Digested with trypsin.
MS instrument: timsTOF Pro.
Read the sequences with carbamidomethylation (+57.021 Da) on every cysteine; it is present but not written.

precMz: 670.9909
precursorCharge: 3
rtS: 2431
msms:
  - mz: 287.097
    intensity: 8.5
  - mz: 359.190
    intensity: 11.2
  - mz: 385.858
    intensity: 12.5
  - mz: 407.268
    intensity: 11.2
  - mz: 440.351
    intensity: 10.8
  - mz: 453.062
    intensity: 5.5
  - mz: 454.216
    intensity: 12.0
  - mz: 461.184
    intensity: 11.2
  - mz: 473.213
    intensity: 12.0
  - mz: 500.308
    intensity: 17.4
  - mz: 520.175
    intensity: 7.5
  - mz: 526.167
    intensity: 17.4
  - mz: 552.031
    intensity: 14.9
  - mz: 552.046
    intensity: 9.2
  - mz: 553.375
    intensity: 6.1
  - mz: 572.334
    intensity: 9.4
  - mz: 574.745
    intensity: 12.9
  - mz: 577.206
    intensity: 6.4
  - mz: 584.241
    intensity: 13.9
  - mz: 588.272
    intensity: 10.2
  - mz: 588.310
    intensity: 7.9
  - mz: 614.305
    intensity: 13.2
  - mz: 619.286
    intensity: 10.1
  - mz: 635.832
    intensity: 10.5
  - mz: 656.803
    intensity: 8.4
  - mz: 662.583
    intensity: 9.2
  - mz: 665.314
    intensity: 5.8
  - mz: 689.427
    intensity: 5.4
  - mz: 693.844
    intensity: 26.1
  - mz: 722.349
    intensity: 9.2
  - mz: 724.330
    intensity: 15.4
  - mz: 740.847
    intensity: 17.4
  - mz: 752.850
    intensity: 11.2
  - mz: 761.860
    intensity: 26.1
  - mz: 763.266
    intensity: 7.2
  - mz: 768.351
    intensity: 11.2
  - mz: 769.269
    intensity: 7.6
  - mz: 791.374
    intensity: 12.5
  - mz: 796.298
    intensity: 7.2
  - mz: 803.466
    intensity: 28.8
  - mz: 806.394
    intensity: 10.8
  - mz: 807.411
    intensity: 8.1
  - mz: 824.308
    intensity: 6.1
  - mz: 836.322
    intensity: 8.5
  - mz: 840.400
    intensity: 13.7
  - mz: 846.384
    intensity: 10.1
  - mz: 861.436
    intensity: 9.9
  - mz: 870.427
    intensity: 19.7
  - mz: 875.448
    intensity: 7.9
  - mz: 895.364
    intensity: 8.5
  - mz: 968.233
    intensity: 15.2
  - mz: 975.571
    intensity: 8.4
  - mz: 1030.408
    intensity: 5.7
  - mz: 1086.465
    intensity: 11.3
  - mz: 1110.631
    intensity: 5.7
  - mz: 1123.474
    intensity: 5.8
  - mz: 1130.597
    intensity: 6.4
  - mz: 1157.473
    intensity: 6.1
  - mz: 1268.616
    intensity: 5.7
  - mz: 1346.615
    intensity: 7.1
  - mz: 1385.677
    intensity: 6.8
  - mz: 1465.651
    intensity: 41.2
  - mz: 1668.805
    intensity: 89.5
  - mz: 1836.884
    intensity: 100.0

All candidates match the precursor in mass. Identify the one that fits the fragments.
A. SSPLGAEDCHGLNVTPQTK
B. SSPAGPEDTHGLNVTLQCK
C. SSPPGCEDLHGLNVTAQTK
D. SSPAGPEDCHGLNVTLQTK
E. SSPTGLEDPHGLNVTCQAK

Choice D, SSPAGPEDCHGLNVTLQTK. Count the b and y ions that match: 2 for A, 6 for B, 2 for C, 9 for D and 3 for E.

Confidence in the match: 99%
Ions assigned: {"y6": 689.427, "y7": 803.466, "y10": 1110.631, "y11++": 635.832, "y12": 1385.677, "y14++": 806.394, "y15": 1668.805, "y16++": 870.427, "y17": 1836.884, "y3-NH3": 359.190, "y5-H2O": 572.334, "precursor-NH3+++": 665.314}